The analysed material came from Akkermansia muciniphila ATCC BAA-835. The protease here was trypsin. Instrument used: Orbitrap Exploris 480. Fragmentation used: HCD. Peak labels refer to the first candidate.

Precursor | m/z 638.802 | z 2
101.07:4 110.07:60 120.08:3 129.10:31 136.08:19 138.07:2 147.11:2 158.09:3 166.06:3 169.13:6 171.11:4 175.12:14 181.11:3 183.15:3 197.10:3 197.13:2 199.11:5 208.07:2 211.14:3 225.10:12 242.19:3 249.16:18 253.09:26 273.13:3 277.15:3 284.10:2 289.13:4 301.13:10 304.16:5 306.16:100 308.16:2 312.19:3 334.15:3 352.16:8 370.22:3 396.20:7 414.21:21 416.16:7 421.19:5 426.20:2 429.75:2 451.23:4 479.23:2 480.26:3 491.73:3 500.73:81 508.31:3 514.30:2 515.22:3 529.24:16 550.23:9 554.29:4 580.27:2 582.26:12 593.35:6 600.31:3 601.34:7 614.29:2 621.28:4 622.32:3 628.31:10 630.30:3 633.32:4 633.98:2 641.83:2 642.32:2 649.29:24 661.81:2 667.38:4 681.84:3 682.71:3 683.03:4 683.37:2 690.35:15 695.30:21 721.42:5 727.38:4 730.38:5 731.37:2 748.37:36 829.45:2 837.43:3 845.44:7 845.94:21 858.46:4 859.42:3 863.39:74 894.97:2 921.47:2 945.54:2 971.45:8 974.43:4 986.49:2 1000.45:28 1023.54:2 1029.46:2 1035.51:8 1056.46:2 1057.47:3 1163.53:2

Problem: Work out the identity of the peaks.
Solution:
y2	306.16
y8^2	500.73
y7	863.39
immonium H	110.07
y6	748.37
y8	1000.45
HD internal	253.09
y5	649.29
b3	414.21
immonium Y	136.08
a2	249.16
b4	529.24
y1	175.12
y9^2	582.26
HD-28 internal	225.10
b5	628.31
YH internal	301.13
y4	550.23
b8	971.45
HDV internal	352.16
b3-18	396.20
YHD internal	416.16
y3	421.19
HDVV internal	451.23
b6	727.38
y2-17	289.13
a5	600.31
b2	277.15
YHDV internal	515.22
YH-28 internal	273.13
y8-18^2	491.73
y1-17	158.09

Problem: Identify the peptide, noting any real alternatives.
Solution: LYHDVVEDMR
Assignment confidence: very high